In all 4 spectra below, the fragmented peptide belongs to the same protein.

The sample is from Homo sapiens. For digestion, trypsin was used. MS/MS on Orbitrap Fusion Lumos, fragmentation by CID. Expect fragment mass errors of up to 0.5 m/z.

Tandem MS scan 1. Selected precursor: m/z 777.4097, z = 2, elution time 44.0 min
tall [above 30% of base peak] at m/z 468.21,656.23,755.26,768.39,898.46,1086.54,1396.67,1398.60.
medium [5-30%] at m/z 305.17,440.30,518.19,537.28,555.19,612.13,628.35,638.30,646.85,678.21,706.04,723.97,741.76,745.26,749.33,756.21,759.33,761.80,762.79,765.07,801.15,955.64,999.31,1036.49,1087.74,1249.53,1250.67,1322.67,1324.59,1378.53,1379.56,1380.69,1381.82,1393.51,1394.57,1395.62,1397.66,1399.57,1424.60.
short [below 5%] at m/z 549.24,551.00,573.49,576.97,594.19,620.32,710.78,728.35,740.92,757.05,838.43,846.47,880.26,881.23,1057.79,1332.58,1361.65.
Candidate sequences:
1. [TMTpro]-YSTPPGETLER, confident, 99%
Peak identities:
898.46 → y8
656.23 → b3
1086.54 → y10
468.21 → b1
768.39 → precursor-H2O++
518.19 → y4
1036.49 → b7
638.30 → b3-H2O
1379.56 → b10
555.19 → b2
999.31 → y9
440.30 → a1
1250.67 → b9
628.35 → a3
1087.74 → y10 iso1
1380.69 → b10 iso1
537.28 → b2-H2O
1361.65 → b10-H2O

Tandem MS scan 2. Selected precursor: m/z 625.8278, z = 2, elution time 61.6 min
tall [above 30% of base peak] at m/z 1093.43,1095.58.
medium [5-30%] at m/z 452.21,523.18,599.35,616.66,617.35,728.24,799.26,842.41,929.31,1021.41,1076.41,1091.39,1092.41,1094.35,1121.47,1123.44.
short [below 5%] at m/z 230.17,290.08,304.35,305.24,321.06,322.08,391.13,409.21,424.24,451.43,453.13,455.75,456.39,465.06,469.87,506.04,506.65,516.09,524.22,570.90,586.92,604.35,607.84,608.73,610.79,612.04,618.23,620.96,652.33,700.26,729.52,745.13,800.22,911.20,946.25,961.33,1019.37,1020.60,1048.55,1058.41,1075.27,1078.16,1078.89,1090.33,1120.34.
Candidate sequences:
1. [TMTpro]-FFENSFR, confident, 99%
Peak identities:
523.18 → y4
728.24 → b3
1076.41 → b6
616.66 → precursor-H2O++
929.31 → b5
842.41 → b4
452.21 → b1
799.26 → y6
599.35 → b2
322.08 → y2
700.26 → a3
1058.41 → b6-H2O
424.24 → a1
524.22 → y4 iso1
800.22 → y6 iso1
409.21 → y3
652.33 → y5
453.13 → b1 iso1

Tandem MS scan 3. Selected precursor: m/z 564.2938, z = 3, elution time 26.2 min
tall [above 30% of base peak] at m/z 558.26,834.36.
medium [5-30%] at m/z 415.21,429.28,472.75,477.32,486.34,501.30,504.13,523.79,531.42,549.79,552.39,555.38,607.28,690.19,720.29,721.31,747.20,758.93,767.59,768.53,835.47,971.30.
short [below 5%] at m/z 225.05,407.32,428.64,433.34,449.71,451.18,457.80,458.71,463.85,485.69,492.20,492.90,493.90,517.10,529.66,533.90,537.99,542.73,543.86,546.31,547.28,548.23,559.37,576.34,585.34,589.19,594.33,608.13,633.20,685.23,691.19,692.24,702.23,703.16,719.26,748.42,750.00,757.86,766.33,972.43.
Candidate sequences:
1. [TMTpro]-QSSIHSGGETVER, confident, 99%
Peak identities:
558.26 → precursor-H2O+++
834.36 → y8
720.29 → b4
486.34 → y9++
429.28 → b5++
472.75 → b6++
747.20 → y7
477.32 → y9-H2O++
758.93 → b12++
607.28 → b3
504.13 → y4
690.19 → y6
721.31 → b4 iso1
501.30 → b7++
971.30 → y9
835.47 → y8 iso1
594.33 → b9++
702.23 → b4-H2O
589.19 → b3-H2O
542.73 → y10++
529.66 → b8++
972.43 → y9 iso1
608.13 → b3 iso1
691.19 → y6 iso1
703.16 → b4-H2O iso1

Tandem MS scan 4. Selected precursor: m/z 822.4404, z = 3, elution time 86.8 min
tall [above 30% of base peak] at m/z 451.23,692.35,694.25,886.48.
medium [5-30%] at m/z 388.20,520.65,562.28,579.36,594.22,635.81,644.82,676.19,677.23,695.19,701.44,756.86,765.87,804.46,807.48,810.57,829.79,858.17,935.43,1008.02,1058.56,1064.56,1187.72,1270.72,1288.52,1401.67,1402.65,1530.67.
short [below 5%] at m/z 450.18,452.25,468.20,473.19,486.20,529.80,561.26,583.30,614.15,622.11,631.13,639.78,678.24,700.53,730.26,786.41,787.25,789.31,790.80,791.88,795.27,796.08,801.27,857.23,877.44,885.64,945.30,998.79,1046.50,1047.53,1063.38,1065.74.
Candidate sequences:
1. [TMTpro]-DYFQSLETIEQIDQK[TMTpro], confident, 99%
Peak identities:
692.35 → b9-H2O++
886.48 → b12++
694.25 → y3
451.23 → y1
635.81 → b8-H2O++
701.44 → b9++
1401.67 → b9
579.36 → y2
807.48 → y4
765.87 → b10++
1187.72 → b7
1064.56 → y6
644.82 → b8++
935.43 → y5
804.46 → y11++
1058.56 → b6
695.19 → y3 iso1
1530.67 → b10
594.22 → b7++
829.79 → b11++
562.28 → y2-NH3
756.86 → b10-H2O++
1288.52 → b8
1008.02 → b14++
1402.65 → b9 iso1
468.20 → y5++
877.44 → b12-H2O++
730.26 → b3
945.30 → b5
1046.50 → y6-H2O
1065.74 → y6 iso1
639.78 → y8++
452.25 → y1 iso1
583.30 → b2

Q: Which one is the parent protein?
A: Isoform 6 of Titin (TTN, Q8WZ42-6).